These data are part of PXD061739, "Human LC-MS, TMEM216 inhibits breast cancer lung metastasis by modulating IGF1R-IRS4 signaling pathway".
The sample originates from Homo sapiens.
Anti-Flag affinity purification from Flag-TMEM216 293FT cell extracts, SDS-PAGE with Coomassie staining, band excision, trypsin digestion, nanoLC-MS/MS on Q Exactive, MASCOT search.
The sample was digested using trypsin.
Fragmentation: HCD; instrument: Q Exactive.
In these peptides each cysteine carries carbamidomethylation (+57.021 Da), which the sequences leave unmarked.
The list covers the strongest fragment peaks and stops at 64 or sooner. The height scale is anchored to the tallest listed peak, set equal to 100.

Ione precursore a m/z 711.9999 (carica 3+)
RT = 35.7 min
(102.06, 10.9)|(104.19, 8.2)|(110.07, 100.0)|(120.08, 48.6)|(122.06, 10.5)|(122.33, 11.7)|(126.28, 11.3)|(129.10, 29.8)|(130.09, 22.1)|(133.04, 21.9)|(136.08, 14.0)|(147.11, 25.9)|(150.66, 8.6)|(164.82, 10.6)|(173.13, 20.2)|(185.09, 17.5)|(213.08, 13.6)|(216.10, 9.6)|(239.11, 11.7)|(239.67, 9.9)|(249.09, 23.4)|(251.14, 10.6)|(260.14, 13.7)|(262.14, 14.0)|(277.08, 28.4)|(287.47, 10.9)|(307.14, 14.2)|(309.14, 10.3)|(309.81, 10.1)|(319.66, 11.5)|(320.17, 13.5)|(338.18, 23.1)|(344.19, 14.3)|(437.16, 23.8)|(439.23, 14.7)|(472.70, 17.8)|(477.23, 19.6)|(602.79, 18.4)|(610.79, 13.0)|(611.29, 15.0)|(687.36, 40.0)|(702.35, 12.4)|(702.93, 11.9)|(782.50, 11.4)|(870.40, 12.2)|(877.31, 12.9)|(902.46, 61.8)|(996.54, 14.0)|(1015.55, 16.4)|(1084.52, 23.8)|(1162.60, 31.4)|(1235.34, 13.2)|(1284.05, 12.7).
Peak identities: [(110.07, "imm H"), (902.46, "y9"), (120.08, "imm F"), (687.36, "y6"), (1162.60, "y11"), (129.10, "y1-H2O"), (277.08, "b2"), (147.11, "y1"), (437.16, "b7++"), (249.09, "a2"), (130.09, "y1-NH3"), (133.04, "imm C(cam)"), (477.23, "y4"), (1015.55, "y10"), (344.19, "y6++"), (262.14, "y2"), (213.08, "b2-CH4SO"), (102.06, "imm E"), (216.10, "int SQ")]
Proposed sequence: M(ox)EGLECHVFIGGTPLSQDK
ID confidence: 99%
Could also be: n/a
Formula: C91H144N24O31S2
Bonds covered: 9 of 18
From protein: Probable ATP-dependent RNA helicase DDX20 (DDX20, Q9UHI6)
Residues: 157-175
Species: Homo sapiens
Measured neutral mass: 2132.978 Da
Stretches of unproven order: M1-E2, G3-H7, G11-T13, P14-L15, S16-Q17